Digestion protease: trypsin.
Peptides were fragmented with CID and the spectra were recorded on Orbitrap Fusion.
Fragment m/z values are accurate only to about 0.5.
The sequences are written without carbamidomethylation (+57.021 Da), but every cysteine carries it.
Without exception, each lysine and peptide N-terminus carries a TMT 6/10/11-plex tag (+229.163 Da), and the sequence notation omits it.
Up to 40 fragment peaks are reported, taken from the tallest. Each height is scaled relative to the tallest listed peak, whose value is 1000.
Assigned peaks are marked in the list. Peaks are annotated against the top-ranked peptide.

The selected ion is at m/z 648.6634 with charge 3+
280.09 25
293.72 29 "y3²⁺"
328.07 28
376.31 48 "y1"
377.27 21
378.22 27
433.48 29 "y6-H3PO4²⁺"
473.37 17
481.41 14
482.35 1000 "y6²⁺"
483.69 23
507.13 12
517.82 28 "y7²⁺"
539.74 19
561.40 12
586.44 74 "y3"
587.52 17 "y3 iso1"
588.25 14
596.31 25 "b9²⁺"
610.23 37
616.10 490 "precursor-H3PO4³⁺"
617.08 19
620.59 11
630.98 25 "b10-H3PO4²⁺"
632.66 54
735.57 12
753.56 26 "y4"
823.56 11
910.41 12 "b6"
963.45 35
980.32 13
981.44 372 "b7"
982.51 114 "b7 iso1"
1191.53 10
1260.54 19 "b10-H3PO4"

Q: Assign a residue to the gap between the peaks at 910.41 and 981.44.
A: Gap of 71.03 observed, consistent with residue mass 71.04 for alanine (A).

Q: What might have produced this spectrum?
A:
* SFEDDSAPLS(+79.97)PLK [99%]

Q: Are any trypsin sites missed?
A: None.

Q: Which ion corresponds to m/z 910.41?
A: Assignment for m/z 910.41: b6, i.e. the first 6 residues (SFEDDS), charge 1+.

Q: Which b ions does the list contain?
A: b6, b7 and b9.

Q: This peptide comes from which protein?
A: Gamma-adducin (Add3, Q9QYB5), residues 414 to 426.